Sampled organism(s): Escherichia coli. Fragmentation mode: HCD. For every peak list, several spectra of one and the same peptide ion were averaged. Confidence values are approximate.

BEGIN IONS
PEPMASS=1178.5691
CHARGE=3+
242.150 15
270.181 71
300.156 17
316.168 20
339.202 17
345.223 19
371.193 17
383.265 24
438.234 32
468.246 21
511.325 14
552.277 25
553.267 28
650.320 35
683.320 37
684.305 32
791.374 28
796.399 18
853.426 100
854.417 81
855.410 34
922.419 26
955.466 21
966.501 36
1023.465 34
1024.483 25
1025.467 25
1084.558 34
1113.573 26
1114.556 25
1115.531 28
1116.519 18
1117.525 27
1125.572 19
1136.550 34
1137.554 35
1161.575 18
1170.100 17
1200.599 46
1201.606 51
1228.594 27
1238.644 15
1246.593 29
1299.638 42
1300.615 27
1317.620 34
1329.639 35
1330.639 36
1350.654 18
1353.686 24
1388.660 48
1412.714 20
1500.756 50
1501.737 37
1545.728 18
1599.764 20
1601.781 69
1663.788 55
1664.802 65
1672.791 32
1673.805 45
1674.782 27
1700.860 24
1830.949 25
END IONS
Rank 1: GVIIQSGN[Deamidated]DAC[Carbamidomethyl]IALADYVAGSQESFIGLMNGYAK
Confidence: 75%
Other possibilities: GVIIQSGNDAC[Carbamidomethyl]IALADYVAGSQESFIGLMN[Deamidated]GYAK (20%)
The site of the modification is ambiguous.
Protein's organism: Escherichia coli
Fragment assignments for the first candidate:
  270.181 b3
  300.156 int(LAD)
  371.193 int(ALAD)
  383.265 b4
  438.234 y4
  511.325 b5
  552.277 y5
  683.320 y6
  796.399 y7
  853.426 y8
  854.417 y8 13C
  855.410 y8 13C2
  966.501 y9
  1025.467 y19²⁺
  1113.573 y10
  1116.519 b11
  1117.525 y21²⁺
  1200.599 y11
  1201.606 y11 13C
  1300.615 b13
  1329.639 y12
  1330.639 y12 13C
  1599.764 b16
  1601.781 y15
  1672.791 y16
  1673.805 y16 13C
  1674.782 y16 13C2